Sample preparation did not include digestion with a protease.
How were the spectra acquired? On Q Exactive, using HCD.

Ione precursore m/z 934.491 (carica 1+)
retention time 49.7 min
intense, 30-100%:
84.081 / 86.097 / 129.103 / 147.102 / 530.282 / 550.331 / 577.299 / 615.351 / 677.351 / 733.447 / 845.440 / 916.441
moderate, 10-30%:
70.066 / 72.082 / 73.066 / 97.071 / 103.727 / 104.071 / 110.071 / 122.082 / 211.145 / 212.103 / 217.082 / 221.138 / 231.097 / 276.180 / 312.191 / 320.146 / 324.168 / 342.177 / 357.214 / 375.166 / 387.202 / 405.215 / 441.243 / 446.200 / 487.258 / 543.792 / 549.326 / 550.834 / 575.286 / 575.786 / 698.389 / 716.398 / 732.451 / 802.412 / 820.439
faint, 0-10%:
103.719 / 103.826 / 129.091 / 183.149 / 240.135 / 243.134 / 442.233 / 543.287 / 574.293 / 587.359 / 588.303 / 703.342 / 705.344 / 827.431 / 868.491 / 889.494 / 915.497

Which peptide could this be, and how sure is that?
* KEFPITEA (99%)

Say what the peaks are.
70.07: Imm-P, 84.08: Imm-K-NH3, 86.10: Imm-L/I, 312.19: int(PIT), 320.15: y3, 405.22: b3, 487.26: int(EFPI), 530.28: y5, 587.36: a5, 615.35: b5, 677.35: y6, 698.39: b6-H2O, 716.40: b6, 827.43: b7-H2O, 845.44: b7

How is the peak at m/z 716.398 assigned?
mz=716.398; ion=b6; description=the first 6 residues (KEFPIT), charge 1+

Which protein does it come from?
Mis18-binding protein 1 (MIS18BP1, Q6P0N0), residues 850 to 857.